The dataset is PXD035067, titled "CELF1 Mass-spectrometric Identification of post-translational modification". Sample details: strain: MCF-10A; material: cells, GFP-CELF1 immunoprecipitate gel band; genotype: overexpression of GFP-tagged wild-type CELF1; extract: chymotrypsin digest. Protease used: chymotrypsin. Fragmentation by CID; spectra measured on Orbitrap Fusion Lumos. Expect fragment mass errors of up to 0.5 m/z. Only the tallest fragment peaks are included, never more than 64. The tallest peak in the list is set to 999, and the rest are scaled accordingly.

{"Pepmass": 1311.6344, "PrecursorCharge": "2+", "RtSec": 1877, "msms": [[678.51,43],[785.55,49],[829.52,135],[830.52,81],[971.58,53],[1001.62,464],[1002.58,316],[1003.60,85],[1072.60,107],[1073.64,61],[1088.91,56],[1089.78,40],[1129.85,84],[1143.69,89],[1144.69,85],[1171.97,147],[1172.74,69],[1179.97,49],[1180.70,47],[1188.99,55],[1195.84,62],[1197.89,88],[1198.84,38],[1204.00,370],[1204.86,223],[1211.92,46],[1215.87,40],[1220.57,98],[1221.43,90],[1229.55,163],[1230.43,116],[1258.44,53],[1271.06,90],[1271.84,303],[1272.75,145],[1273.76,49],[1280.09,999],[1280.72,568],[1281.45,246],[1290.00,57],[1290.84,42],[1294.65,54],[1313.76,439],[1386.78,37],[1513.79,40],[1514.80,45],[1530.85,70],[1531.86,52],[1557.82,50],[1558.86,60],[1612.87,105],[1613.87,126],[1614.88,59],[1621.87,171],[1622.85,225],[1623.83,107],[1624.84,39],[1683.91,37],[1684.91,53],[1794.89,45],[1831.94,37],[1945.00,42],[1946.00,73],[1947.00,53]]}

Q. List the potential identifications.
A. TDTERLIGDAAKNQVAM[+15.9949]NPTNTVF, secure, 99%

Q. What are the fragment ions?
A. 678.51 is y6 | 829.52 is b7 | 830.52 is b7 13C | 1001.62 is b9 | 1002.58 is b9 13C | 1072.60 is b10 | 1073.64 is b10 13C | 1143.69 is b11 | 1204.00 is y22 2+ | 1271.84 is b12 | 1272.75 is b12 13C | 1513.79 is b14 | 1514.80 is b14 13C | 1612.87 is b15 | 1613.87 is b15 13C | 1621.87 is y15 | 1683.91 is b16 | 1945.00 is b18

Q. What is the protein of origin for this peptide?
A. Heat shock cognate 71 kDa protein (HSPA8, P11142), residues 45 to 68.